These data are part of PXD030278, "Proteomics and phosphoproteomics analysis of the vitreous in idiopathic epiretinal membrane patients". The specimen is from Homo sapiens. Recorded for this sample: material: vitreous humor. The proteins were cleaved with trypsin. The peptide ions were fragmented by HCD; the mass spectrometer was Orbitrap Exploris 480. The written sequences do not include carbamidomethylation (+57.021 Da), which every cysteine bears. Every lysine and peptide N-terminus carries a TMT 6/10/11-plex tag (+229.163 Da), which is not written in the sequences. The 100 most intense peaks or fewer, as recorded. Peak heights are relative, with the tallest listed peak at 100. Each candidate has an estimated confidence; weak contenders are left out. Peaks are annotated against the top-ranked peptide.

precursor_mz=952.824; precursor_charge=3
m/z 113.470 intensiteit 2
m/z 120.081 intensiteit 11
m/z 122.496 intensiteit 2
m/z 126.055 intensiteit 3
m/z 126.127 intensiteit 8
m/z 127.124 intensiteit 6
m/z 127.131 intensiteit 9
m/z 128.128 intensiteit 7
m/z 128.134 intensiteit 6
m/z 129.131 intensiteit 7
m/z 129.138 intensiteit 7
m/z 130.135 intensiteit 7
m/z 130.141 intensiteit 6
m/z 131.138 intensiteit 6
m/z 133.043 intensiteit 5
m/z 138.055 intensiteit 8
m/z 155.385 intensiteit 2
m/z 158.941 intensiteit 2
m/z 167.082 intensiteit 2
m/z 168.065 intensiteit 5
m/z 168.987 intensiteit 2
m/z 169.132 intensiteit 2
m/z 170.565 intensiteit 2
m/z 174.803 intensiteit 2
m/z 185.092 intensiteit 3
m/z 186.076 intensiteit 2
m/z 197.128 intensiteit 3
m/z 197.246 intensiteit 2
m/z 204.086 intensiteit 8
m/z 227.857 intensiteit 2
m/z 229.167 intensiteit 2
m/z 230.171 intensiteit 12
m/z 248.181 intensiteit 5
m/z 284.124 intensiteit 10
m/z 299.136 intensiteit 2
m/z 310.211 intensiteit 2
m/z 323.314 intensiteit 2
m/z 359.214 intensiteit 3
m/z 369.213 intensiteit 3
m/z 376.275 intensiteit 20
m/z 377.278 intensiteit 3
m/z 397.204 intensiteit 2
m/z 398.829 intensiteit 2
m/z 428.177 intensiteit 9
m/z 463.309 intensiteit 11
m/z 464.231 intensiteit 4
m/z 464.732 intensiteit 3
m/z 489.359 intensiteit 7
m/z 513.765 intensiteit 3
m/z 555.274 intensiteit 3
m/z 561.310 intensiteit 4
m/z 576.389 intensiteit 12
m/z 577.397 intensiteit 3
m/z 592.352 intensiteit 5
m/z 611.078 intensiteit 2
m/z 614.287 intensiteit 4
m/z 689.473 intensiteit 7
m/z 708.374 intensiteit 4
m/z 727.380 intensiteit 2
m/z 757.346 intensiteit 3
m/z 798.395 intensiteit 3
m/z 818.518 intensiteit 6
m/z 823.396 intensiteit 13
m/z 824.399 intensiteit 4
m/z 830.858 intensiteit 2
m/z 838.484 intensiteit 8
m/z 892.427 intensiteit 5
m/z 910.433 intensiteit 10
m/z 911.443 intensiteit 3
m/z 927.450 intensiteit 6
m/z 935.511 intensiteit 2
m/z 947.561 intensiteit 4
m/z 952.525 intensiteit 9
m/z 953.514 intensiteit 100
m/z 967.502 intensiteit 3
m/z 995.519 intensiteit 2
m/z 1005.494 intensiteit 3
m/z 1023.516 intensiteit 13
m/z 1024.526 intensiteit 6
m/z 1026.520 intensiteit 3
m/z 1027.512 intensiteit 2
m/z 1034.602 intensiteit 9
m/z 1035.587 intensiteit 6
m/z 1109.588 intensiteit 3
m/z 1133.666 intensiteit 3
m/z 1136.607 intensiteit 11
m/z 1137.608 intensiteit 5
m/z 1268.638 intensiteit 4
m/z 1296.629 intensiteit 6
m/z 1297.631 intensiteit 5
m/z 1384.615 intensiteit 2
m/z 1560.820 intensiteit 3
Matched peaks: y1 376.275; y2 489.359; y3 576.389; y4 689.473; y5 818.518; y6 947.561; y7 1034.602; y8 1133.666; y13 1560.820; b1 359.214; b3 561.310; b4 708.374; b5 823.396; b6 910.433; b7 1023.516; b8 1136.607; b9 1296.629; b6-H2O 892.427; b7-H2O 1005.494; a7 995.519; a9 1268.638; internal-PS-H2O 167.082; internal-PS 185.092; internal-PSGG 299.136; internal-PSGGE 428.177; F immonium 120.081; C(cam) immonium 133.043; tag ion 230.171; reporter 126.127; reporter 127.124; reporter 127.131; reporter 128.128; reporter 128.134; reporter 129.131; reporter 129.138; reporter 130.135; reporter 130.141; reporter 131.138; y1 iso1 377.278; y3 iso1 577.397; b5 iso1 824.399; b6 iso1 911.443; b7 iso1 1024.526; b8 iso1 1137.608; b9 iso1 1297.631
Putative IDs:
1) ETTFN[Deamidated]SLLCPSGGEVSEELSLK (0.99)
Mods: deamidation on N5 | Monoisotopic mass: 2855.4516 Da | Matched intensity: 52% | Bond coverage: 16 of 21 | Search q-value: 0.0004 | From protein: Alpha-2-macroglobulin (A2M, P01023) | Protein's organism: Homo sapiens | Residues whose order the peaks leave open: P10-E14